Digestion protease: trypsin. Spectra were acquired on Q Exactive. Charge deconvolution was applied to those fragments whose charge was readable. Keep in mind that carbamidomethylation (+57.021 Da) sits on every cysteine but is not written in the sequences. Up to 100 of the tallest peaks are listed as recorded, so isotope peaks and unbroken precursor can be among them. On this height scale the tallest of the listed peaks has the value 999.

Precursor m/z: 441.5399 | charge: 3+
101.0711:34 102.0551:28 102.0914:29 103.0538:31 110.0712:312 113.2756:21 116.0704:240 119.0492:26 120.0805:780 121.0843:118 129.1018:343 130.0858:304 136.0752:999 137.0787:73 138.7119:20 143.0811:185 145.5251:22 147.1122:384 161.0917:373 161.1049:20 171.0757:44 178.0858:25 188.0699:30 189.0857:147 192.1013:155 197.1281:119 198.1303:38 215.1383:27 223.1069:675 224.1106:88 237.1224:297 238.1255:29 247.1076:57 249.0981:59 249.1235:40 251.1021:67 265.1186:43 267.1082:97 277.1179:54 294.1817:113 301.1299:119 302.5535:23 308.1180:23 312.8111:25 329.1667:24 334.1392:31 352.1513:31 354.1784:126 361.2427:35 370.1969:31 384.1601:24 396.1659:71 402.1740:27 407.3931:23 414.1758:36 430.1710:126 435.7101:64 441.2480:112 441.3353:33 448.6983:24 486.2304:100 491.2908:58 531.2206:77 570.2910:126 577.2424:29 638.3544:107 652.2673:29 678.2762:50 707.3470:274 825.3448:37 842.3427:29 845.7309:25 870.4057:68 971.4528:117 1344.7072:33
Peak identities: 102.06 imm. E, 110.07 imm. H, 120.08 imm. F, 121.08 imm. F 13C, 129.10 y1-H2O, 130.09 y1-NH3, 136.08 imm. Y, 137.08 imm. Y 13C, 147.11 y1, 161.09 a2, 171.08 b2-H2O, 189.09 b2, 223.11 SY-CO internal, 224.11 SY-CO internal 13C, 237.12 YT-CO internal, 238.13 YT-CO internal 13C, 247.11 YT-H2O internal, 249.10 HE-H2O internal, 249.12 EF-CO internal, 251.10 SY internal, 265.12 YT internal, 267.11 HE internal, 277.12 EF internal, 294.18 y2, 301.13 YH internal, 334.14 b3-H2O, 352.15 b3, 354.18 y5++, 396.17 HEF-H2O internal, 402.17 TYH internal, 414.18 HEF internal, 430.17 YHE internal, 435.71 y6++, 486.23 y7++, 531.22 TYHE internal, 570.29 y4, 577.24 YHEF internal, 707.35 y5, 870.41 y6, 971.45 y7
Assignment: TSYTYHEFFK (0.99)
PTMs: none | Molecular formula: C64H83N13O18 | Calculated mass: 1321.5979 Da | Precursor mass error: -0.0 ppm | Explained intensity: 80% | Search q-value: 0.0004